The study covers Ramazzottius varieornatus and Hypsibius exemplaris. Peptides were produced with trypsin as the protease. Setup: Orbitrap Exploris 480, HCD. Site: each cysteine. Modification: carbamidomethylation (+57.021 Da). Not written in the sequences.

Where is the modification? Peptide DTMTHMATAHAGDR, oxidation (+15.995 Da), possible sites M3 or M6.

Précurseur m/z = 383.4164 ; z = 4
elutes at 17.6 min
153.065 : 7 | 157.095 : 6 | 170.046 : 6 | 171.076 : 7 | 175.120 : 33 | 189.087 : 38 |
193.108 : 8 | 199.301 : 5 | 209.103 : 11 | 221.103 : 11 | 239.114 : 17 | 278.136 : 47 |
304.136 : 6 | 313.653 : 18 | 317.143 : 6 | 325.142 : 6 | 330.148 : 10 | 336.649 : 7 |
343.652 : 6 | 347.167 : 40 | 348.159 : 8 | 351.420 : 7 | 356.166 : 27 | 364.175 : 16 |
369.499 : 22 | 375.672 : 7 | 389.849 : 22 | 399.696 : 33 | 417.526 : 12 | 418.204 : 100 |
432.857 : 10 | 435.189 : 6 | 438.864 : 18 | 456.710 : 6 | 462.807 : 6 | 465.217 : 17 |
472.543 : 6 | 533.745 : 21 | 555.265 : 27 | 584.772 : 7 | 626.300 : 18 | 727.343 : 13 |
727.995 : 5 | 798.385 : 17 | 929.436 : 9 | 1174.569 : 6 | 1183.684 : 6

A fit to y10+++ at 356.166, y11+++ at 389.849 and y10++ at 533.745 is obtained with M3 and not with M6. It is on M3, making the peptide DTM(+15.99)THMATAHAGDR.

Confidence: secure, 99%
Peak annotations:
- 175.120: y1
- 189.087: a2
- 209.103: AH internal
- 221.103: TH-H2O internal
- 239.114: TH internal
- 278.136: y5++
- 313.653: y6++
- 347.167: y3
- 356.166: y10+++
- 364.175: y7++
- 389.849: y11+++
- 399.696: y8++
- 418.204: y4
- 438.864: y12+++
- 465.217: y9++
- 472.543: y13+++
- 533.745: y10++
- 555.265: y5
- 626.300: y6
- 727.343: y7
- 798.385: y8